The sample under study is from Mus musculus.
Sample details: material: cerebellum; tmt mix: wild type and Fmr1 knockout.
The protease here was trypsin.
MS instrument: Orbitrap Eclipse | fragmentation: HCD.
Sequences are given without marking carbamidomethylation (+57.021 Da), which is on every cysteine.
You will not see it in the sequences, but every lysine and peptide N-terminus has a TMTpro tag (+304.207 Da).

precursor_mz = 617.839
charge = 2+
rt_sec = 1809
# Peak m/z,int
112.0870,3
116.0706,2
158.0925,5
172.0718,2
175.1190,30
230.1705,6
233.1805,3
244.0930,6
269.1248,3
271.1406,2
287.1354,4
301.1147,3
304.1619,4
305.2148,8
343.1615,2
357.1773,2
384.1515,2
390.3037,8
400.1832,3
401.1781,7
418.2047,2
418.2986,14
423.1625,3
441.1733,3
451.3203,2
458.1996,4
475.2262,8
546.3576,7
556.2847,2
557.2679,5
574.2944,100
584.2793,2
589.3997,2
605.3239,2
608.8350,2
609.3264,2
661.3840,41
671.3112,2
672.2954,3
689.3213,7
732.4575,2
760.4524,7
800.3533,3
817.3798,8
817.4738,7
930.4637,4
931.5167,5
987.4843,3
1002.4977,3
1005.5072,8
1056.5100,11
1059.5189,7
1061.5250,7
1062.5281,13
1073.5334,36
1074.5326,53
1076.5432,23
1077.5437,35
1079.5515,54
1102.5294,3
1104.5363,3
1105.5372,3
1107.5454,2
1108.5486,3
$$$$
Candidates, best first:
* LQDVGNER	99%
Modifications: only the fixed ones
Chemical formula: C45[13C]7H88N14[15N]2O18
Calculated mass: 1233.6638 Da
Matched intensity: 51%
Species: Mus musculus
Precursor neutral mass: 1233.663 Da
Interpreted peaks: 175.1190 = y_1, 304.1619 = y_2, 418.2047 = y_3, 475.2262 = y_4, 574.2944 = y_5, 689.3213 = y_6, 817.3798 = y_7, 418.2986 = b_1, 546.3576 = b_2, 661.3840 = b_3, 760.4524 = b_4, 817.4738 = b_5, 931.5167 = b_6, 158.0925 = y_1-NH3, 287.1354 = y_2-NH3, 401.1781 = y_3-NH3, 458.1996 = y_4-NH3, 556.2847 = y_5-H2O, 557.2679 = y_5-NH3, 671.3112 = y_6-H2O, 672.2954 = y_6-NH3, 800.3533 = y_7-NH3, 390.3037 = a_1, 732.4575 = a_4, 608.8350 = p-H2O 2+, 609.3264 = p-NH3 2+, 172.0718 = int GN, 244.0930 = int QD, 271.1406 = int VGN, 301.1147 = int GNE, 343.1615 = int QDV, 400.1832 = int QDVG, 112.0870 = imm R-NH3, 305.2148 = whole tag